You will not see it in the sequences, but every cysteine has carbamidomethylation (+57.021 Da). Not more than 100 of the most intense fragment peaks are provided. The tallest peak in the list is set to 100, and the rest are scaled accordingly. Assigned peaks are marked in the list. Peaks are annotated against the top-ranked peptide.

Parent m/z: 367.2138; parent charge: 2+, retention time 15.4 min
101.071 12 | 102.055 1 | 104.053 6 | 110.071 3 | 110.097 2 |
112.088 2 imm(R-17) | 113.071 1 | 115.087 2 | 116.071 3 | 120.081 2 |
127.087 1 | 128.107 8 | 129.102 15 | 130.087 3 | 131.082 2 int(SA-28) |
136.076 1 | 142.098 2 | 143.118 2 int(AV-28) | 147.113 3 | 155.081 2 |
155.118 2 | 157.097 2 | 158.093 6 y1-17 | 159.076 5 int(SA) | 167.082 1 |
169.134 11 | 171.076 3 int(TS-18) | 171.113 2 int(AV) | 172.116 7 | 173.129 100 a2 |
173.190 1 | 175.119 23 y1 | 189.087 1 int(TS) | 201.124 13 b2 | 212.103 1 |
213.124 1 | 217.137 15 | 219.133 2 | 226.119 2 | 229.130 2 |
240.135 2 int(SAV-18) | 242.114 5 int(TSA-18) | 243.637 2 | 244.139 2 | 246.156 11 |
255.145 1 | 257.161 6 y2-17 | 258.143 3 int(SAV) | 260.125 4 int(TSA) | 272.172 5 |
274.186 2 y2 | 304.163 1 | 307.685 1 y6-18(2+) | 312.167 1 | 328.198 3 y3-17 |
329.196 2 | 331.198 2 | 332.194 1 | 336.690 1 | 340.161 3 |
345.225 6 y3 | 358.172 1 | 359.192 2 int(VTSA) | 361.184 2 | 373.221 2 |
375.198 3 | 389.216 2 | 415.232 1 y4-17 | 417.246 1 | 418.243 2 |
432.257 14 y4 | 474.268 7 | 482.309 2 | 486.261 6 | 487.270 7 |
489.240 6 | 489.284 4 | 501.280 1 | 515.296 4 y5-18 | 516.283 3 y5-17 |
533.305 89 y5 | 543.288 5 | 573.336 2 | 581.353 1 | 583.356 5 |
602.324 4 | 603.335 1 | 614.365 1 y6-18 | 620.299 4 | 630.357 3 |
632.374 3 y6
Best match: TVTSAVR - very strong, 99%
Modified residues: none
Elemental formula: C30H56N10O11
Theoretical neutral mass: 732.4130 Da
Precursor mass error: +0.1 ppm
Share of listed intensity explained: 59%
Observed mass: 732.413 Da
Order not shown by the fragments: none

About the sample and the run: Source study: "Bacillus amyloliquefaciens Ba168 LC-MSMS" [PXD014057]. Sample: Bacillus amyloliquefaciens. Sample details: strain: Ba168 (CGMCC 6462); material: culture supernatant proteins; medium: inorganic nitrogen medium (glucose, ammonium sulfate); time: 72 h; extract: ammonium sulfate precipitate, tryptic digest. Digestion enzyme: trypsin. These spectra were measured on Q Exactive.